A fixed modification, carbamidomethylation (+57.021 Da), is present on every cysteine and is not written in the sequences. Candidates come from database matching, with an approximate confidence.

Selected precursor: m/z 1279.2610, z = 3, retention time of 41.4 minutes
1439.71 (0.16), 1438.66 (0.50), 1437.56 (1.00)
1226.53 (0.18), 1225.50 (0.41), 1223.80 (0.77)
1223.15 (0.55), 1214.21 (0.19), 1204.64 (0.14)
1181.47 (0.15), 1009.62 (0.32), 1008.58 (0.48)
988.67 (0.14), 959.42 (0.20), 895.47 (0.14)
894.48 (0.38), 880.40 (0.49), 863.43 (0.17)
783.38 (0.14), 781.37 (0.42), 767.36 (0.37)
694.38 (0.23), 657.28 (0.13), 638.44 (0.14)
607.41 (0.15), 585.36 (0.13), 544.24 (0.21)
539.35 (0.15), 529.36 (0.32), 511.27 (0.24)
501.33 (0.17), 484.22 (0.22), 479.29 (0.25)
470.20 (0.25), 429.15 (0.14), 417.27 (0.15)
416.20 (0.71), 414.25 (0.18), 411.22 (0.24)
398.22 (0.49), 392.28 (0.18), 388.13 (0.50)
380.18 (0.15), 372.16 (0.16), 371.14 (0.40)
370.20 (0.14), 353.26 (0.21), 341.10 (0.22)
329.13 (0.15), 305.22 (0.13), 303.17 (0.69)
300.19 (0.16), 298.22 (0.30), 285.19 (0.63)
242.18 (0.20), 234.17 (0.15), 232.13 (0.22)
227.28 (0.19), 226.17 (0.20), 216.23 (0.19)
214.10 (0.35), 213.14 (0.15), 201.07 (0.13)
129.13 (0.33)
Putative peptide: SGSALLQSQSSTEDPKDEPAELKPDSEDLSSQSSASK
ID confidence: high, 99%
Modified residues: none; Precursor mass error: -4.0 ppm; Intensity explained: 56%; Bond coverage: 18 of 36; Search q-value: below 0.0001; From protein: E3 ubiquitin-protein ligase BRE1A (RNF20, Q5VTR2); Residues: 515-551; Observed mass: 3834.761 Da
Interpreted peaks: 1437.56 = y14, 416.20 = b5, 303.17 = b4, 285.19 = b4-H2O, 1223.15 = y23^2, 1438.66 = y14 13C, 398.22 = b5-H2O, 781.37 = y8, 1225.50 = y12, 894.48 = y9, 214.10 = b3-H2O, 129.13 = y1-H2O, 529.36 = b6, 479.29 = y5, 511.27 = b6-H2O, 694.38 = y7, 232.13 = b3, 959.42 = b10, 216.23 = y2-H2O, 1214.21 = y23-H2O^2, 392.28 = y4, 1226.53 = y12 13C, 501.33 = a6, 417.27 = b5 13C, 607.41 = y6, 234.17 = y2, 783.38 = y15^2 or y22^3, 895.47 = y9 13C, 988.67 = y19^2, 305.22 = y3, 657.28 = b7

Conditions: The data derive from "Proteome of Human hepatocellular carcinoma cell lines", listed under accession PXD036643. Sample origin: Homo sapiens. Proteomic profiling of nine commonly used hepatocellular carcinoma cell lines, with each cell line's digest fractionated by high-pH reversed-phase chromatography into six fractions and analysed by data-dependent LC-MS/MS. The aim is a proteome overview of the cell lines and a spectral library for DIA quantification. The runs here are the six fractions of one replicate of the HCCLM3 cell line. Sample conditions: run type: fraction series; strain: HCCLM3; material: cultured cells; health: hepatocellular carcinoma; medium: DMEM with 10% fetal bovine serum; extract: whole-cell lysate tryptic peptides, high-pH reversed-phase fractionated; fraction: 1. Protease: trypsin. For these measurements the instrument was Q Exactive HF and fragmentation was done by HCD. Fragments were measured at unit resolution, so match them within 0.5 m/z.